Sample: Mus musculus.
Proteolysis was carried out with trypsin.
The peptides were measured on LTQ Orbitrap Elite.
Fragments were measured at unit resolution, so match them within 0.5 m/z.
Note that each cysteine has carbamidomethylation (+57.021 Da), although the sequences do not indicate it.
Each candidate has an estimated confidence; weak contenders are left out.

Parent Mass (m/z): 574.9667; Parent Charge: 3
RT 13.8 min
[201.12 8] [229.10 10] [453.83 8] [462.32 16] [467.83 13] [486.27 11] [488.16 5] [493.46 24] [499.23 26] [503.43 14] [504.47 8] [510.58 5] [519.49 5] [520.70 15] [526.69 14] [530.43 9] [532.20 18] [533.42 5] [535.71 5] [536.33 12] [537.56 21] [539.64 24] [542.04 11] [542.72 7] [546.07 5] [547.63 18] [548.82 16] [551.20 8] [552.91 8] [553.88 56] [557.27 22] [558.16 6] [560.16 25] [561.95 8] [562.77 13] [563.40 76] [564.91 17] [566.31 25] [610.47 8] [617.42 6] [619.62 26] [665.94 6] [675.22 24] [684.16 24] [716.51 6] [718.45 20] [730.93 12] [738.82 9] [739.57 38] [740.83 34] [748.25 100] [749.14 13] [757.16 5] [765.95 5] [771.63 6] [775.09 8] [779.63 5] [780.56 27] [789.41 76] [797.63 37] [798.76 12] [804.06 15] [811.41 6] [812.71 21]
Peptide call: EPFLKKTMSTGQEAR
P(correct): 99%
Alternative assignments: none close
Bond coverage: 6 of 14; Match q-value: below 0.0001; Protein: Predicted gene 44596 (Gm44596, A0A0N4SVA0); Protein's organism: Mus musculus; Measured neutral mass: 1721.878 Da; Residues whose order the peaks leave open: P2-M8, S9-T10, Q12-E13
Peak identities:
[201.12 8](?) [229.10 10](y2-NH3) [453.83 8](?) [462.32 16](?) [467.83 13](?) [486.27 11](y4-NH3) [488.16 5](?) [493.46 24](?) [499.23 26](?) [503.43 14](y4) [504.47 8](?) [510.58 5](?) [519.49 5](?) [520.70 15](?) [526.69 14](?) [530.43 9](?) [532.20 18](y14^3 or b9^2) [533.42 5](?) [535.71 5](?) [536.33 12](?) [537.56 21](?) [539.64 24](?) [542.04 11](?) [542.72 7](?) [546.07 5](?) [547.63 18](?) [548.82 16](?) [551.20 8](?) [552.91 8](?) [553.88 56](?) [557.27 22](?) [558.16 6](?) [560.16 25](y5) [561.95 8](?) [562.77 13](?) [563.40 76](?) [564.91 17](?) [566.31 25](?) [610.47 8](?) [617.42 6](?) [619.62 26](?) [665.94 6](?) [675.22 24](b12^2 or y12^2) [684.16 24](?) [716.51 6](?) [718.45 20](?) [730.93 12](?) [738.82 9](?) [739.57 38](b13^2) [740.83 34](?) [748.25 100](y7) [749.14 13](?) [757.16 5](?) [765.95 5](?) [771.63 6](?) [775.09 8](b14^2) [779.63 5](?) [780.56 27](?) [789.41 76](?) [797.63 37](y14^2) [798.76 12](?) [804.06 15](?) [811.41 6](?) [812.71 21](?)